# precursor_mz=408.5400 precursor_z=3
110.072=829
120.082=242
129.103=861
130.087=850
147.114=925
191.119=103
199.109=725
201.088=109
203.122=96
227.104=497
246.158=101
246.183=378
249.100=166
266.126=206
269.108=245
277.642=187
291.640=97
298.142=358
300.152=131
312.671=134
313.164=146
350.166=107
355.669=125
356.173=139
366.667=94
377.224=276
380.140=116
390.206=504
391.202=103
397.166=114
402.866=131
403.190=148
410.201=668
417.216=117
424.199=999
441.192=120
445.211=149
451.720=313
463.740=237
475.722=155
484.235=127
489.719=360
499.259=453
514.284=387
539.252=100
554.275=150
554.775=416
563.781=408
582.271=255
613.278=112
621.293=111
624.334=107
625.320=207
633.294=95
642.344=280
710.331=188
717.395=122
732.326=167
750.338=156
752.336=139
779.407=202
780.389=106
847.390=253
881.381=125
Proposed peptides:
1) PEAFHQHMVK, probability 0.99
PTMs: none
Molecular formula: C55H82N16O14S
Theoretical neutral mass: 1222.5917 Da
Precursor error: +5.3 ppm
Explained intensity: 77%
Taxon: Homo sapiens
Precursor neutral mass: 1222.598 Da
Peak identities: 110.072 (Imm-H), 120.082 (Imm-F), 129.103 (y1-H2O), 130.087 (y1-NH3), 147.114 (y1), 199.109 (a2), 201.088 (int(EA)), 227.104 (b2), 246.183 (y2), 266.126 (int(HQ)), 269.108 (int(HM)), 291.640 (b5 2+), 298.142 (b3), 313.164 (y5-NH3 2+), 355.669 (b6 2+), 356.173 (int(AFH)), 377.224 (y3), 390.206 (y6 2+), 397.166 (int(QHM)), 402.866 (precursor-NH3 3+), 417.216 (a4), 424.199 (b7 2+), 445.211 (b4), 463.740 (y7 2+), 484.235 (int(AFHQ)), 489.719 (b8 2+), 499.259 (y8 2+), 514.284 (y4), 539.252 (b9 2+), 554.275 (a5), 554.775 (y9-H2O 2+), 563.781 (y9 2+), 582.271 (b5), 625.320 (y5-NH3), 642.344 (y5), 710.331 (b6), 779.407 (y6), 847.390 (b7)

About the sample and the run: organism=Homo sapiens. Fragmentation method: HCD.